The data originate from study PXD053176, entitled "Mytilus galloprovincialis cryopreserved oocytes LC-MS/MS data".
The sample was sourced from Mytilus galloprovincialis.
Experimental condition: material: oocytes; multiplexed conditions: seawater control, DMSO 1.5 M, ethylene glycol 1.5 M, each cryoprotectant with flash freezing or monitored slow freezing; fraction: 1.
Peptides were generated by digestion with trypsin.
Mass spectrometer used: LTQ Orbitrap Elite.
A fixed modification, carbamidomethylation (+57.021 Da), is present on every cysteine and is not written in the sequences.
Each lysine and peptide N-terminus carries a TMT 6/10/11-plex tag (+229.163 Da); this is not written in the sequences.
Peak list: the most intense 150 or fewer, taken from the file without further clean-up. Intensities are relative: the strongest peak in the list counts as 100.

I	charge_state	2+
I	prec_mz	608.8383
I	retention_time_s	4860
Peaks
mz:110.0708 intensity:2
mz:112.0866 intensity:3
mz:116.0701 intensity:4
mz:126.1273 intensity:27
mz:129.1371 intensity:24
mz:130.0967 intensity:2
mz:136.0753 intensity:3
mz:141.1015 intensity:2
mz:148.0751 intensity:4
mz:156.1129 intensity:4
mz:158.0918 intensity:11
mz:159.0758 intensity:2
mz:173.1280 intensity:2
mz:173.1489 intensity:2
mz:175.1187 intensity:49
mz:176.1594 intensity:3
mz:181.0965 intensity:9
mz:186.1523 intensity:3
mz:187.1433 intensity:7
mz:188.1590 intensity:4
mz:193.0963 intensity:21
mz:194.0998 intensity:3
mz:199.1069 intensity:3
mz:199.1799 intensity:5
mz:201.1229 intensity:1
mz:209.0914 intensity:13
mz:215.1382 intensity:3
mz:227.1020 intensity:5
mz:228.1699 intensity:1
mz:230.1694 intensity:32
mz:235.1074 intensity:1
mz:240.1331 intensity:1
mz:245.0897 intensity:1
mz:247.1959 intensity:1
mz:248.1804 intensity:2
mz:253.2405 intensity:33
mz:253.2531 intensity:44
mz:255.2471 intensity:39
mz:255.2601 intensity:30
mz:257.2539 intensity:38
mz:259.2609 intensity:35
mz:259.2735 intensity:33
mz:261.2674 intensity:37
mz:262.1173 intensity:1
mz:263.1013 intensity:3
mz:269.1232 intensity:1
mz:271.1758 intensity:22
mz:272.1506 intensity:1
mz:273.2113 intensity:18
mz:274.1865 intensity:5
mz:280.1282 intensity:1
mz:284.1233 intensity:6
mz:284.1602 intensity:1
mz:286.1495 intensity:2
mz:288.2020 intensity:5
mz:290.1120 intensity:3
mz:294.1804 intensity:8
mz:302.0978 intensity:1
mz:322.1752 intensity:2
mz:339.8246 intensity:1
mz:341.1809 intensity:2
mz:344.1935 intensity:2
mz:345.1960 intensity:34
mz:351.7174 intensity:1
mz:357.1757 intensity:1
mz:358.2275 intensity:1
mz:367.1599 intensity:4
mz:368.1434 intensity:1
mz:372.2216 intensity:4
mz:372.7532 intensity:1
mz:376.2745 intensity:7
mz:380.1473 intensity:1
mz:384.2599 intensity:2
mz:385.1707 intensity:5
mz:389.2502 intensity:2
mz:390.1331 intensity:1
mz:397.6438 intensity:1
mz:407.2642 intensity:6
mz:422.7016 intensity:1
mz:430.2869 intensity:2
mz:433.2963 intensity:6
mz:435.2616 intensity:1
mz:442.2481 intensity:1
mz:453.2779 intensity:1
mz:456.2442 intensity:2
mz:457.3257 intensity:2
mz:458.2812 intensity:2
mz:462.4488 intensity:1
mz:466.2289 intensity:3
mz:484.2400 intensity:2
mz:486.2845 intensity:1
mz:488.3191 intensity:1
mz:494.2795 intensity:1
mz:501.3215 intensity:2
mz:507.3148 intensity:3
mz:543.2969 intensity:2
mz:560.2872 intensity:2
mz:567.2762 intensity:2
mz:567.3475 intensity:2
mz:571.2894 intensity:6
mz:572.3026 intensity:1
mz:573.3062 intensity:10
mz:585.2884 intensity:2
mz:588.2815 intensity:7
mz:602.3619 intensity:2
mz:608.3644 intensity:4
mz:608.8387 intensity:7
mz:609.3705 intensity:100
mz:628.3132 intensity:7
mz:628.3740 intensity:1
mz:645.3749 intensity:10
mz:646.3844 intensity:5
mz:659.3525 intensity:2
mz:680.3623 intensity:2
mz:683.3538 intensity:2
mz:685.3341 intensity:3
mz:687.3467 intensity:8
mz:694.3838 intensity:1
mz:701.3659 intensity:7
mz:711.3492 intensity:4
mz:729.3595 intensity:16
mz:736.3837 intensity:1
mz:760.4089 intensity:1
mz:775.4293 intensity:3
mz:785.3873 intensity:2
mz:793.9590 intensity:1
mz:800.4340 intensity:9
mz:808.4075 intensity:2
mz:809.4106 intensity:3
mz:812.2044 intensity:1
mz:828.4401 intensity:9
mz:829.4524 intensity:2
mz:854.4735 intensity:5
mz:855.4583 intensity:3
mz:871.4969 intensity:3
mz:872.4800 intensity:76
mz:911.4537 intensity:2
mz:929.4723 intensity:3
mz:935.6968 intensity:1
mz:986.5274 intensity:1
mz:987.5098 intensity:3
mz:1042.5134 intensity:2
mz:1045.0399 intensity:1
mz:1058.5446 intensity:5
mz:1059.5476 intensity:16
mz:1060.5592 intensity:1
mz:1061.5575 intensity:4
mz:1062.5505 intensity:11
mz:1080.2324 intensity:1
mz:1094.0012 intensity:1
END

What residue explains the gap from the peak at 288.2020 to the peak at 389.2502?
The gap comes to 101.0482. The residue that fits is threonine (T), residue mass 101.0477.

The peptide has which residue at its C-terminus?
Arginine [R].

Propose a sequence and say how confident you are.
DPEGTVTLR
Estimated probability: 99%
Competing matches: none

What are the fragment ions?
imm. R-NH3 112.0866
tag reporter 126.1273
tag reporter 129.1371
y1-NH3 158.0918
y1 175.1187
tag ion 230.1694
y2-NH3 271.1758
int(PEG) 284.1233
y2 288.2020
b1 345.1960
y3-NH3 372.2216
int(PEGT) 385.1707
y3 389.2502
b2 442.2481
int(PEGTV) 484.2400
y4 488.3191
a3 543.2969
b3 571.2894
int(PEGTVT) 585.2884
precursor++ 608.8387
b4 628.3132
y6-H2O 628.3740
a5 701.3659
b5-H2O 711.3492
b5 729.3595
y7 775.4293
y8-H2O 854.4735
y8-NH3 855.4583
y8 872.4800
b7 929.4723

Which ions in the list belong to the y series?
y1, y2, y3, y4, y7 and y8.

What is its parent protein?
Vitellinogen open beta-sheet domain-containing protein (MGAL_10B011716, A0A8B6HL13), residues 2428 to 2436 (not unique: other genes encoding it, 2).